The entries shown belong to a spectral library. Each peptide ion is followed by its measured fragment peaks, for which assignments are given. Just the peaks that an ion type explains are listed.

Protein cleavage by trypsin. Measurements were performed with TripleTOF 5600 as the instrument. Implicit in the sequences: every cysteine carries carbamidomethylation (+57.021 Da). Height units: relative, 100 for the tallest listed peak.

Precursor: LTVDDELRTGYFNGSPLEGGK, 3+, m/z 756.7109
136.075: 9 Imm-Y; 187.144: 10 a2; 197.126: 5 b2-H2O; 215.138: 18 b2; 261.155: 18 y3; 296.201: 9 b3-H2O; 340.188: 6 PLE internal; 372.187: 11 y4-H2O; 390.204: 15 y4; 600.338: 40 y6
687.363: 7 y7; 744.391: 32 y8; 751.029: 10 precursor-NH3+++; 762.882: 6 b13++; 798.424: 9 y15++; 858.425: 14 y9; 862.934: 10 y16++; 969.463: 10 y18-NH3++; 1027.503: 60 y19++; 1078.021: 17 y20++
1100.539: 6 b10; 1150.551: 5 y11-H2O; 1168.549: 6 y11; 1263.630: 14 b11; 1668.794: 4 b15; 1839.897: 14 y17; 1954.920: 44 y18; 2268.127: 100 precursor
Conf.: 0.99

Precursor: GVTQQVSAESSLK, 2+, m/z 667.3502
129.104: 28 a2; 130.084: 19 y1-NH3; 230.115: 12 TQ internal; 240.134: 22 b3-H2O; 257.123: 9 QQ internal; 258.145: 12 b3; 260.194: 12 y2; 514.260: 15 b5; 589.314: 34 y11++; 613.336: 15 b6
634.341: 18 y6; 721.373: 100 y7; 820.449: 66 y8; 930.484: 12 y9-H2O; 931.463: 15 y9-NH3; 948.494: 53 y9; 1059.535: 6 y10-NH3; 1177.617: 22 y11
Conf.: 0.99

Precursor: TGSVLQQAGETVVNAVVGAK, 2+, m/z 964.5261
275.171: 3 y3; 327.165: 2 b4-H2O; 345.179: 1 b4; 374.239: 3 y4; 473.308: 2 y5; 544.339: 1 y6; 568.308: 2 b6-H2O; 586.319: 2 b6; 658.392: 3 y7; 696.362: 2 b7-H2O
714.375: 3 b7; 757.463: 4 y8; 767.408: 2 b8-H2O; 785.417: 4 b8; 792.438: 1 y16++; 856.531: 2 y9; 957.575: 4 y10; 971.482: 2 b10; 1072.532: 1 b11; 1086.607: 1 y11
1143.637: 19 y12; 1153.575: 1 b12-H2O; 1171.599: 1 b12; 1214.671: 11 y13; 1270.659: 3 b13; 1325.699: 2 y14-NH3; 1342.741: 13 y14; 1453.769: 3 y15-NH3; 1470.794: 6 y15; 1583.871: 2 y16
1928.051: 100 precursor
Conf.: 0.99